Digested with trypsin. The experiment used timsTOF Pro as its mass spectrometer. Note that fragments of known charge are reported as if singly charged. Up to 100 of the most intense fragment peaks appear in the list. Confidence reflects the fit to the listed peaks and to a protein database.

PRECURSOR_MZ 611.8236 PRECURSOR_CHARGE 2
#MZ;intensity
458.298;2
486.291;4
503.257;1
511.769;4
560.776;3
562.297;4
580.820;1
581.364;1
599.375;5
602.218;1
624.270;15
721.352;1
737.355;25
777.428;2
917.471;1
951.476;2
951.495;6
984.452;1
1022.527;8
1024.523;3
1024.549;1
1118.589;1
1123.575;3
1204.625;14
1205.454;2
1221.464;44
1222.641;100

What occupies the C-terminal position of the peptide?
Arginine, symbol R.

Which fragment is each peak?
ion	m/z
y5	624.270
y6 +I	737.355
y7 +K(+86.04)	951.495
y8 +A	1022.527
y8^2+	511.769
y9 +T	1123.575
y9^2+	562.297
b4	486.291
b5 +I	599.375
y8-17^2+	503.257
b5-18	581.364
b8-17	917.471
a4	458.298
parent	1222.641

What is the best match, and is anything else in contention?
VTAK(+86.04)IDYGNR (high, 90%)

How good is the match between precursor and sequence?
With a calculated m/z of 611.8250, the error comes to -2.2 ppm.

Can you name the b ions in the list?
b4 and b5.